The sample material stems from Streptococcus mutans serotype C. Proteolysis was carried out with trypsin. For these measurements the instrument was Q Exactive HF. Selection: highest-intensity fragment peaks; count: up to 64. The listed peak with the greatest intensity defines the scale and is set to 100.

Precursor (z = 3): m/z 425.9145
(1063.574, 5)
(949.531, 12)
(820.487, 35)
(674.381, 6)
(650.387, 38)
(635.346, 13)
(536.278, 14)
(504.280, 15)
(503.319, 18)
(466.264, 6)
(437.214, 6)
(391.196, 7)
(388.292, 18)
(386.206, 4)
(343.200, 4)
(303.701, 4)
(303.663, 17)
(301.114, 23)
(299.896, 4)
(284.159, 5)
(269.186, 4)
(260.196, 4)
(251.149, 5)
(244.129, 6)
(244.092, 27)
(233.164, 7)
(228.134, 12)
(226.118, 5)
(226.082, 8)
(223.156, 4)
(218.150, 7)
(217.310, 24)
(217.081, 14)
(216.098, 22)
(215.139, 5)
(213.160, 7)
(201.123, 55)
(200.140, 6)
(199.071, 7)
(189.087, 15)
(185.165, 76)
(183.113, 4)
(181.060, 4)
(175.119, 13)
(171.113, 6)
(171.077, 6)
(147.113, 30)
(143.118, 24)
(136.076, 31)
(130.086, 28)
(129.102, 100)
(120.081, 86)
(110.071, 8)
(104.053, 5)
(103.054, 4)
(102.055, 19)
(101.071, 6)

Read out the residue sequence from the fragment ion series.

Precursor neutral mass is 1274.722 Da (m/z 425.9145, charge state 3+).

y series, C-terminal residue first, counted from water plus a proton (19.018):
y1 147.113: +128.095 = K
y2 260.196: +113.083 = L/I
y3 388.292: +128.096 = K
y4 503.319: +115.027 = D
y5 650.387: +147.068 = F
y7 820.487: +170.100 = a gap that fits A + V, or G + L/I (order open)
y8 949.531: +129.044 = E
y9 1063.574: +114.043 = N
Last y ion to MH+: 212.15 = a gap that fits L/I + V (order open)

These steps get as far as <212.15>NE<170.100>FDKLK, leaving the gaps open. L stands for leucine or isoleucine, which have the same mass.

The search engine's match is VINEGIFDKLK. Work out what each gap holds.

212.15: VI, 212.152 by calculation
170.100: GI, 170.106 by calculation
The whole peptide comes to 1274.723 Da, against 1274.722 measured.

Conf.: secure
Matched peaks: 129.102 (y1-H2O) | 120.081 (immonium F) | 185.165 (a2) | 650.387 (y5) | 820.487 (y7) | 147.113 (y1) | 130.086 (y1-NH3) | 301.114 (internal-NEG) | 102.055 (immonium E) | 503.319 (y4) | 388.292 (y3) | 504.280 (internal-IFDK) | 949.531 (y8) | 391.196 (internal-FDK) | 213.160 (b2) | 466.264 (y8-H2O++) | 1063.574 (y9) | 260.196 (y2)